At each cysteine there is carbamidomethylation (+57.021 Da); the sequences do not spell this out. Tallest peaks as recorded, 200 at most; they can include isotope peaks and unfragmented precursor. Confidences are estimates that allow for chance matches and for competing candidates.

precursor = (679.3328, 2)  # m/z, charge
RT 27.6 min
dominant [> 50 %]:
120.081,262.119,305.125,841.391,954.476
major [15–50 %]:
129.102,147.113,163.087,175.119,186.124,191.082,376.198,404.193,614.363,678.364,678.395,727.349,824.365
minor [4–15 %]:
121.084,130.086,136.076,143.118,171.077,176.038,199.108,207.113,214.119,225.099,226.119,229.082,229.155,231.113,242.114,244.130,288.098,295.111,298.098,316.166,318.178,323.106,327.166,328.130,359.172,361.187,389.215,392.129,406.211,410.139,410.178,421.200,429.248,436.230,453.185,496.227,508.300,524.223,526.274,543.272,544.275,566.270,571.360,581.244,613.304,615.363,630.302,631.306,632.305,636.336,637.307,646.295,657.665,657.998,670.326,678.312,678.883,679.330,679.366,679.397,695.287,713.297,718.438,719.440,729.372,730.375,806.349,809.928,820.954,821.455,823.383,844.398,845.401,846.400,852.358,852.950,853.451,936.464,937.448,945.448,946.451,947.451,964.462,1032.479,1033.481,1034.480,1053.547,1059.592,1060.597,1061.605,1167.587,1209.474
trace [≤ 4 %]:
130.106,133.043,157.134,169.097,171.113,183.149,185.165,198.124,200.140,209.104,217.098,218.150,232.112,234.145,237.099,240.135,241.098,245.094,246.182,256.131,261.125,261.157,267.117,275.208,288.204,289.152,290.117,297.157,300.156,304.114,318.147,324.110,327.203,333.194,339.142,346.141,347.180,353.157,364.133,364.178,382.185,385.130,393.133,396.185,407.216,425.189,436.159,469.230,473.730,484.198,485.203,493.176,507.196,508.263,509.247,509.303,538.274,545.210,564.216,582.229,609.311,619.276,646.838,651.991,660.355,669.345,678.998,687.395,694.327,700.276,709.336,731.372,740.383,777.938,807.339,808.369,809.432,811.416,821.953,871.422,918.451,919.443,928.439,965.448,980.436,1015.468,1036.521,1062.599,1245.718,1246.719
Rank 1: (carb)-FNVINGGSHAGNK
Estimated confidence: 99%
Modifications: carbamylation on the N-terminus | Molecular formula: C57H88N20O19 | Theoretical neutral mass: 1356.6535 Da | Cleavages seen: 12 of 12 | Observed mass: 1356.651 Da
Matched peaks: 120.081 is Imm-F, 121.084 is Imm-F isotope, 129.102 is y1-H2O, 130.086 is y1-NH3, 130.106 is y1-H2O isotope, 147.113 is y1, 163.087 is a1, 186.124 is int NV-CO, 191.082 is b1, 209.104 is int HA, 214.119 is int NV, 225.099 is int SH, 244.130 is y2-NH3, 261.157 is y2, 288.098 is b2-NH3, 305.125 is b2, 318.178 is y3, 327.203 is int NVI, 339.142 is int GGSH, 353.157 is int GSHA, 364.178 is y8²⁺, 376.198 is a3, 389.215 is y4, 404.193 is b3, 421.200 is y9²⁺, 469.230 is y10-NH3²⁺, 509.247 is y5-NH3, 526.274 is y5, 613.304 is y6, 670.326 is y7, 679.330 is p²⁺, 709.336 is y8-H2O, 727.349 is y8, 823.383 is y9-H2O, 824.365 is y9-NH3, 841.391 is y9, 936.464 is y10-H2O, 937.448 is y10-NH3, 954.476 is y10, 1036.521 is y11-NH3, 1053.547 is y11, 1167.587 is y12

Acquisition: The sample material stems from Homo sapiens. Conditions of this sample: clinical group: histologically normal; time: adult; material: natural killer cells; extract: basic reversed-phase peptide fractionation; method: basic reversed-phase fractionation, LTQ Orbitrap Elite; fraction: 09. Dissociation method: HCD.